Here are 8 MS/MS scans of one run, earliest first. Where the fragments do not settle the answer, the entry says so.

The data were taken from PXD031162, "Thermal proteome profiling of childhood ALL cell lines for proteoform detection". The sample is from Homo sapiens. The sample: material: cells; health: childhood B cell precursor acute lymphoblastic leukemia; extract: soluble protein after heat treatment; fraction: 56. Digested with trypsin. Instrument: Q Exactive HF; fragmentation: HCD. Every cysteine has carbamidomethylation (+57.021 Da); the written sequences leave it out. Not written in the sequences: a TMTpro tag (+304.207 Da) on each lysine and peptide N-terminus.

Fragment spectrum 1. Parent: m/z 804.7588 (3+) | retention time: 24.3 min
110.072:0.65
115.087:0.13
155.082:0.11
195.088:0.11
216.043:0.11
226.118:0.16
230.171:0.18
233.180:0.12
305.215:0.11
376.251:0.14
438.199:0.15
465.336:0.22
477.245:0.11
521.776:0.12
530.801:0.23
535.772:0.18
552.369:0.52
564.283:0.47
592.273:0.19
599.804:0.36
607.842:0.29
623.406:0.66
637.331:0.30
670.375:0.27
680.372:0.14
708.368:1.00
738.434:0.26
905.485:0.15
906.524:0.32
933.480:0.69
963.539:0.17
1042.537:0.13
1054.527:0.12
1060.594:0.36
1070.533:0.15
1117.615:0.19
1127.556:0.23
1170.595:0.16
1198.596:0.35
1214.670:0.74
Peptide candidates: not identified

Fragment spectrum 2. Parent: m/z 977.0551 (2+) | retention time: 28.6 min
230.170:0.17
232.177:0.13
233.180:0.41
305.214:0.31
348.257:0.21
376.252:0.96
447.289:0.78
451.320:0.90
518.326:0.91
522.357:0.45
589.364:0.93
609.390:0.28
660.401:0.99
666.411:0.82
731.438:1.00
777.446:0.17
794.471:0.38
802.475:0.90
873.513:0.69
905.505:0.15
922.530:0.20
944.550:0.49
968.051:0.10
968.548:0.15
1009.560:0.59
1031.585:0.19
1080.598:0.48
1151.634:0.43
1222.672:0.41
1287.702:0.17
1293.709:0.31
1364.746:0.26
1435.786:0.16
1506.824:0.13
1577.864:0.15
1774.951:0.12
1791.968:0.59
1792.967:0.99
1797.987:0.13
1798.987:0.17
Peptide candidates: {"AAAAAAAAASQQGSAK": 0.99}
Peak identities:
230.170:0.17 (none)
232.177:0.13 (none)
233.180:0.41 (none)
305.214:0.31 (cleaved tag)
348.257:0.21 (a1)
376.252:0.96 (b1)
447.289:0.78 (b2)
451.320:0.90 (y1)
518.326:0.91 (b3)
522.357:0.45 (y2)
589.364:0.93 (b4)
609.390:0.28 (y3)
660.401:0.99 (b5)
666.411:0.82 (y4)
731.438:1.00 (b6)
777.446:0.17 (y5-NH3)
794.471:0.38 (y5)
802.475:0.90 (b7)
873.513:0.69 (b8)
905.505:0.15 (y6-NH3)
922.530:0.20 (y6)
944.550:0.49 (b9)
968.051:0.10 (p-H2O++)
968.548:0.15 (p-NH3++)
1009.560:0.59 (y7)
1031.585:0.19 (b10)
1080.598:0.48 (y8)
1151.634:0.43 (y9)
1222.672:0.41 (y10)
1287.702:0.17 (b12)
1293.709:0.31 (y11)
1364.746:0.26 (y12)
1435.786:0.16 (y13)
1506.824:0.13 (y14)
1577.864:0.15 (y15)
1774.951:0.12 (none)
1791.968:0.59 (none)
1792.967:0.99 (none)
1797.987:0.13 (none)
1798.987:0.17 (none)

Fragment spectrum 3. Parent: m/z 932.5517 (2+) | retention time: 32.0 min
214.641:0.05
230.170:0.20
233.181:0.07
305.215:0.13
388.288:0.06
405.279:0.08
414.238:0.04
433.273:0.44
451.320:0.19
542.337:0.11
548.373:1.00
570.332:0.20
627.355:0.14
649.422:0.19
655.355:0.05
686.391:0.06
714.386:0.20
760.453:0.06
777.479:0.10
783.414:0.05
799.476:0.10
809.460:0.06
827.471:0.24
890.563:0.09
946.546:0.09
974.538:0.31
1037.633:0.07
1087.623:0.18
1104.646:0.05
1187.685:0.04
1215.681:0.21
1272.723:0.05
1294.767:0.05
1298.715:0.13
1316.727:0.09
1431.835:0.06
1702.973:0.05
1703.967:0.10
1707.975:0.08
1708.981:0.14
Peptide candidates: {"QHGSLFLQTPK": 0.99}
Peak identities:
214.641:0.05 (none)
230.170:0.20 (none)
233.181:0.07 (none)
305.215:0.13 (cleaved tag)
388.288:0.06 (none)
405.279:0.08 (a1)
414.238:0.04 (b5++)
433.273:0.44 (b1)
451.320:0.19 (y1)
542.337:0.11 (a2)
548.373:1.00 (y2)
570.332:0.20 (b2)
627.355:0.14 (b3)
649.422:0.19 (y3)
655.355:0.05 (none)
686.391:0.06 (a4)
714.386:0.20 (b4)
760.453:0.06 (y4-NH3)
777.479:0.10 (y4)
783.414:0.05 (none)
799.476:0.10 (a5)
809.460:0.06 (b5-H2O)
827.471:0.24 (b5)
890.563:0.09 (y5)
946.546:0.09 (a6)
974.538:0.31 (b6)
1037.633:0.07 (y6)
1087.623:0.18 (b7)
1104.646:0.05 (none)
1187.685:0.04 (a8)
1215.681:0.21 (b8)
1272.723:0.05 (none)
1294.767:0.05 (y9)
1298.715:0.13 (b9-H2O)
1316.727:0.09 (b9)
1431.835:0.06 (y10)
1702.973:0.05 (none)
1703.967:0.10 (none)
1707.975:0.08 (none)
1708.981:0.14 (none)

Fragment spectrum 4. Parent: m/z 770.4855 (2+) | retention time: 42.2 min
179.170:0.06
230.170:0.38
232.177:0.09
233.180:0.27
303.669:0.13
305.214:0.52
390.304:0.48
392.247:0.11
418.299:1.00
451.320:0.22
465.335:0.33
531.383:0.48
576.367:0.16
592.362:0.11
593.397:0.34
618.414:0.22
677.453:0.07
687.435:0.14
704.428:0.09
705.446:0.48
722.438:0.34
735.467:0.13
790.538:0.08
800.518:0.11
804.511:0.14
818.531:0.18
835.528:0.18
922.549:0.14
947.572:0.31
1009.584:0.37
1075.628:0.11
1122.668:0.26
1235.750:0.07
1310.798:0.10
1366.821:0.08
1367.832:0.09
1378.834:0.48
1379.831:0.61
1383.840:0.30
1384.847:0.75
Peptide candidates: unknown

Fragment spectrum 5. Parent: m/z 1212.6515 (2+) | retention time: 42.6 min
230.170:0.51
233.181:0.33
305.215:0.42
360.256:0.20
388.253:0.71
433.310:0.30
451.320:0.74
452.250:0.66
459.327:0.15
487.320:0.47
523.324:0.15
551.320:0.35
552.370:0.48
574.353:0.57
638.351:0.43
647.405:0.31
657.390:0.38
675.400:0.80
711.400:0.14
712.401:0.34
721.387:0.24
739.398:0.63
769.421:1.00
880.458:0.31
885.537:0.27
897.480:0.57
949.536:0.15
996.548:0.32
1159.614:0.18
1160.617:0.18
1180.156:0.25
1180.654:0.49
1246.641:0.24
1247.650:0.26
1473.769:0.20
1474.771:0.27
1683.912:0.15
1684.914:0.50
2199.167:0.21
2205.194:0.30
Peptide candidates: {"M[Oxidation]VSTPIGGLSYVQGCTK at M+2": 0.99}
Peak identities:
230.170:0.51 (none)
233.181:0.33 (none)
305.215:0.42 (cleaved tag)
360.256:0.20 (none)
388.253:0.71 (none)
433.310:0.30 (y1-H2O)
451.320:0.74 (y1)
452.250:0.66 (b1)
459.327:0.15 (none)
487.320:0.47 (b2-CH4SO)
523.324:0.15 (a2)
551.320:0.35 (b2)
552.370:0.48 (y2)
574.353:0.57 (b3-CH4SO)
638.351:0.43 (b3)
647.405:0.31 (none)
657.390:0.38 (none)
675.400:0.80 (b4-CH4SO)
711.400:0.14 (a4)
712.401:0.34 (y3)
721.387:0.24 (b4-H2O)
739.398:0.63 (b4)
769.421:1.00 (y4)
880.458:0.31 (y5-NH3)
885.537:0.27 (b6-CH4SO)
897.480:0.57 (y5)
949.536:0.15 (b6)
996.548:0.32 (y6)
1159.614:0.18 (y7)
1160.617:0.18 (y7 M+1)
1180.156:0.25 (none)
1180.654:0.49 (none)
1246.641:0.24 (y8)
1247.650:0.26 (y8 M+1)
1473.769:0.20 (y11)
1474.771:0.27 (y11 M+1)
1683.912:0.15 (y13)
1684.914:0.50 (y13 M+1)
2199.167:0.21 (none)
2205.194:0.30 (none)

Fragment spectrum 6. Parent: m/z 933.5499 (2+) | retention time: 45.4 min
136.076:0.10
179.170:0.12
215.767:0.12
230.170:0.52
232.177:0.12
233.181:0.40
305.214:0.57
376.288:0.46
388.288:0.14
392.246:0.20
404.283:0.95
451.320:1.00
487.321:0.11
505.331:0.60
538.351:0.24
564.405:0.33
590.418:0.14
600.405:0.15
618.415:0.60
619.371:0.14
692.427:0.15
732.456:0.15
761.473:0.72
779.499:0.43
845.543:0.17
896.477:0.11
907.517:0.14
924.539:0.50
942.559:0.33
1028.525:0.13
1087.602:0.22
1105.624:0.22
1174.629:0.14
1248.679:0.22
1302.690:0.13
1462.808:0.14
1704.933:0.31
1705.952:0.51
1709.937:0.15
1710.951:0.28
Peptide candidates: {"VTIE[Methyl]YYSQLK": 0.90}
Peak identities:
136.076:0.10 (imm Y)
179.170:0.12 (none)
215.767:0.12 (none)
230.170:0.52 (none)
232.177:0.12 (none)
233.181:0.40 (none)
305.214:0.57 (cleaved tag)
376.288:0.46 (a1)
388.288:0.14 (none)
392.246:0.20 (none)
404.283:0.95 (b1)
451.320:1.00 (y1)
487.321:0.11 (b2-H2O)
505.331:0.60 (b2)
538.351:0.24 (none)
564.405:0.33 (y2)
590.418:0.14 (a3)
600.405:0.15 (b3-H2O)
618.415:0.60 (b3)
619.371:0.14 (none)
692.427:0.15 (none)
732.456:0.15 (none)
761.473:0.72 (b4)
779.499:0.43 (y4)
845.543:0.17 (none)
896.477:0.11 (none)
907.517:0.14 (none)
924.539:0.50 (b5)
942.559:0.33 (y5)
1028.525:0.13 (none)
1087.602:0.22 (b6)
1105.624:0.22 (y6)
1174.629:0.14 (b7)
1248.679:0.22 (y7)
1302.690:0.13 (b8)
1462.808:0.14 (y9)
1704.933:0.31 (none)
1705.952:0.51 (none)
1709.937:0.15 (none)
1710.951:0.28 (none)

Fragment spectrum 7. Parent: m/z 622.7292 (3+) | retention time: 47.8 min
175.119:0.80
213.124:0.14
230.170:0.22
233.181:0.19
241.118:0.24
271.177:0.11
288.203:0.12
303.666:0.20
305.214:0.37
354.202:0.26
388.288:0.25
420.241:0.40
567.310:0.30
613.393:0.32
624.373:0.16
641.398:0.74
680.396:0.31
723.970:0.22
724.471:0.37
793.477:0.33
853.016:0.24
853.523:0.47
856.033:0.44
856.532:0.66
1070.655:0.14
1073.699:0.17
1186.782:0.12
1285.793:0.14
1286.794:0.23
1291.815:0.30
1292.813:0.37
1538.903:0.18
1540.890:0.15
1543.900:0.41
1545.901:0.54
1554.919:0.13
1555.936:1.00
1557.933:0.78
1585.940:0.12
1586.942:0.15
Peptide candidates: {"DFLLKPE[Methyl]LLR": 0.85, "something unlisted": 0.15}
Peak identities:
175.119:0.80 (y1)
213.124:0.14 (none)
230.170:0.22 (none)
233.181:0.19 (none)
241.118:0.24 (none)
271.177:0.11 (y2-NH3)
288.203:0.12 (y2)
303.666:0.20 (none)
305.214:0.37 (cleaved tag)
354.202:0.26 (internal PE[Methyl]L)
388.288:0.25 (none)
420.241:0.40 (b1)
567.310:0.30 (b2)
613.393:0.32 (b5++)
624.373:0.16 (y5-NH3)
641.398:0.74 (y5)
680.396:0.31 (b3)
723.970:0.22 (y9++)
724.471:0.37 (y9++ M+1)
793.477:0.33 (b4)
853.016:0.24 (none)
853.523:0.47 (none)
856.033:0.44 (none)
856.532:0.66 (none)
1070.655:0.14 (none)
1073.699:0.17 (y6)
1186.782:0.12 (y7)
1285.793:0.14 (none)
1286.794:0.23 (none)
1291.815:0.30 (none)
1292.813:0.37 (none)
1538.903:0.18 (none)
1540.890:0.15 (none)
1543.900:0.41 (none)
1545.901:0.54 (none)
1554.919:0.13 (none)
1555.936:1.00 (none)
1557.933:0.78 (none)
1585.940:0.12 (none)
1586.942:0.15 (none)

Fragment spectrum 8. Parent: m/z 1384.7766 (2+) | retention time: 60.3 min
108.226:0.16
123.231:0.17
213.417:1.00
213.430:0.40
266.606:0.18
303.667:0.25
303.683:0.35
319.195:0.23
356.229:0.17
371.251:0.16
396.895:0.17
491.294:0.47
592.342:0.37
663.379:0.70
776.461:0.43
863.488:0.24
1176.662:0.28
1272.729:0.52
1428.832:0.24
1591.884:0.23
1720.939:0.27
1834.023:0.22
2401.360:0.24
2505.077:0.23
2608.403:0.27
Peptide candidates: {"WTAISALEYGVPVTLIGEAVFAR at M+1": 0.90}
Peak identities:
108.226:0.16 (none)
123.231:0.17 (none)
213.417:1.00 (none)
213.430:0.40 (none)
266.606:0.18 (none)
303.667:0.25 (none)
303.683:0.35 (none)
319.195:0.23 (none)
356.229:0.17 (none)
371.251:0.16 (none)
396.895:0.17 (none)
491.294:0.47 (b1)
592.342:0.37 (b2)
663.379:0.70 (b3)
776.461:0.43 (b4)
863.488:0.24 (b5)
1176.662:0.28 (b8)
1272.729:0.52 (y12)
1428.832:0.24 (y14)
1591.884:0.23 (y15)
1720.939:0.27 (y16)
1834.023:0.22 (y17)
2401.360:0.24 (none)
2505.077:0.23 (none)
2608.403:0.27 (none)